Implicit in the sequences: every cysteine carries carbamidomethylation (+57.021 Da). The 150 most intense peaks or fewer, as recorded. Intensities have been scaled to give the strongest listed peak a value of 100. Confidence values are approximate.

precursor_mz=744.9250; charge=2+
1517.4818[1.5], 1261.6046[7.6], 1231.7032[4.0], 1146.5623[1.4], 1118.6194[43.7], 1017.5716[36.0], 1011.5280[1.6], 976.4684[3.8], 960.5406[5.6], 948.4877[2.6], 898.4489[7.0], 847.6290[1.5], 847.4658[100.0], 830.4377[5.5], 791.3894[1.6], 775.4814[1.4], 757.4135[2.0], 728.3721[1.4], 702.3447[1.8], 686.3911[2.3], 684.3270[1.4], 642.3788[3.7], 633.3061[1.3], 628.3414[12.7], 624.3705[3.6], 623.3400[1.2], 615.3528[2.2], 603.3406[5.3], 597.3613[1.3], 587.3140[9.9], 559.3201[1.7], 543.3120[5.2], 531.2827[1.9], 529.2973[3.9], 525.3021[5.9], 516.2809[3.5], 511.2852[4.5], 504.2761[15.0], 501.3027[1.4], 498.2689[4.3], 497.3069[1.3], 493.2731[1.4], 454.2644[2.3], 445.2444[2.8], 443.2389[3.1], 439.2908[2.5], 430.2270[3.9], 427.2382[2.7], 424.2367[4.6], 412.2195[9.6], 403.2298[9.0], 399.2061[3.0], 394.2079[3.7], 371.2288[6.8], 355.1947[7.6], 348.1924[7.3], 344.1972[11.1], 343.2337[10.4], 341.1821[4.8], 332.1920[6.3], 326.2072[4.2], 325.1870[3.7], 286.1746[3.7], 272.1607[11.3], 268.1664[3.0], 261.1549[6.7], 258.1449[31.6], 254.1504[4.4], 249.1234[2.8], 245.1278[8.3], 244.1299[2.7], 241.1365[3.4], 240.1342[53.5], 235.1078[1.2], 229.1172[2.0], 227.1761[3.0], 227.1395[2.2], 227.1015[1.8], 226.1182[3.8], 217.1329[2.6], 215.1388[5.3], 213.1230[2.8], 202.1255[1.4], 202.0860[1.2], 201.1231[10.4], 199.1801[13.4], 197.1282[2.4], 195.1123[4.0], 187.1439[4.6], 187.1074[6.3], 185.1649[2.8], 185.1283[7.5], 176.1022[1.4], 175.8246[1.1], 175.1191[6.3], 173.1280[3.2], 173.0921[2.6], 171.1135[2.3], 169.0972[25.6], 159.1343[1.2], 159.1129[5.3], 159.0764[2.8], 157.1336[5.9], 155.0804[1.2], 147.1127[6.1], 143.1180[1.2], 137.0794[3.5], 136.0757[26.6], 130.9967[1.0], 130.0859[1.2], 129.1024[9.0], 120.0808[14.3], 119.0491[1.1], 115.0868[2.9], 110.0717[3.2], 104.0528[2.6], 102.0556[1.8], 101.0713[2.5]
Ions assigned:
* 120.0808 = immonium F
* 129.1024 = y1-H2O+
* 130.0859 = y1-NH3+
* 143.1180 = int(GL-CO)
* 147.1127 = y1+
* 155.0804 = int(TA-H2O)
* 157.1336 = int(AL-CO)
* 159.0764 = int(SA)
* 159.1129 = a2+
* 169.0972 = b2-H2O+
* 171.1135 = int(GL)
* 173.0921 = int(TA)
* 173.1280 = int(VT-CO)
* 185.1283 = int(AL)
* 187.1074 = b2+
* 187.1439 = int(LT-CO)
* 197.1282 = int(LT-H2O)
* 201.1231 = int(VT)
* 202.1255 = int(VT) isotope
* 215.1388 = int(LT)
* 217.1329 = int(PF-CO)
* 240.1342 = b3-H2O+
* 241.1365 = b3-H2O+ isotope
* 244.1299 = y2-NH3+
* 245.1278 = int(PF)
* 254.1504 = int(SAL-H2O)
* 258.1449 = b3+
* 261.1549 = y2+
* 268.1664 = int(GLP)
* 272.1607 = int(SAL)
* 286.1746 = int(ALT)
* 332.1920 = y3+
* 343.2337 = a4+
* 344.1972 = int(PFV)
* 348.1924 = int(FVT)
* 371.2288 = b4+
* 403.2298 = y4+
* 424.2367 = y8++
* 445.2444 = int(PFVT)
* 454.2644 = b5-H2O+
* 501.3027 = a6+
* 504.2761 = y5+
* 511.2852 = b6-H2O+
* 516.2809 = int(PFVTA)
* 529.2973 = b6+
* 587.3140 = int(PFVTAA)
* 603.3406 = y6+
* 624.3705 = b7-H2O+
* 642.3788 = b7+
* 686.3911 = y14-H2O++
* 830.4377 = y8-NH3+
* 847.4658 = y8+
* 1017.5716 = y10+
* 1118.6194 = y11+
* 1231.7032 = y12+
Candidate: VSALTGLPFVTAANK
Conf.: 99%
Modifications: none
Formula: C68H113N17O20
Monoisotopic mass: 1487.8348 Da
Matched intensity: 71%
Bond coverage: 12 of 14
Taxon: Danio rerio
Neutral mass: 1487.835 Da

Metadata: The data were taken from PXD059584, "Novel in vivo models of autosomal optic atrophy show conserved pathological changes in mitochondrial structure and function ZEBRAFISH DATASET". Sampled organism(s): Danio rerio. Sample conditions: material: larval heads. The digestion used trypsin. The mass spectrometer was Q Exactive. These are deconvoluted peaks, so an ion of higher charge, the precursor included, can appear at its 1+ m/z.